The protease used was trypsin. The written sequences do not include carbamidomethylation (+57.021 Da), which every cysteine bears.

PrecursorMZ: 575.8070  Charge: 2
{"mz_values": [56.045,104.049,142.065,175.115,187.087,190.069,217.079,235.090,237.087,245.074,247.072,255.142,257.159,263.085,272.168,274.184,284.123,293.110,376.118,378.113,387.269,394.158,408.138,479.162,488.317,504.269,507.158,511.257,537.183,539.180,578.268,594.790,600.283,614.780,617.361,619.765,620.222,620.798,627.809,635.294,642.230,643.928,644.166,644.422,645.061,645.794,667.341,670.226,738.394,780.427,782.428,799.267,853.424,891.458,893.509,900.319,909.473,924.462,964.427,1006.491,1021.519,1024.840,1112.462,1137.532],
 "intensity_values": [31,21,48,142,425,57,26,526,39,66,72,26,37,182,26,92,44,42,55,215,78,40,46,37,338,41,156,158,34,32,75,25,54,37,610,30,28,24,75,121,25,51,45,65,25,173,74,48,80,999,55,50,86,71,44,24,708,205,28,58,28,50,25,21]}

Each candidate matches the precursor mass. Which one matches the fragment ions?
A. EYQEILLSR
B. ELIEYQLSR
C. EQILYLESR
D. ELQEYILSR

Answer: C, EQILYLESR.

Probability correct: 0.98
Peak assignments: 504.269 -> y4; 667.341 -> y5; 780.427 -> y6; 893.509 -> y7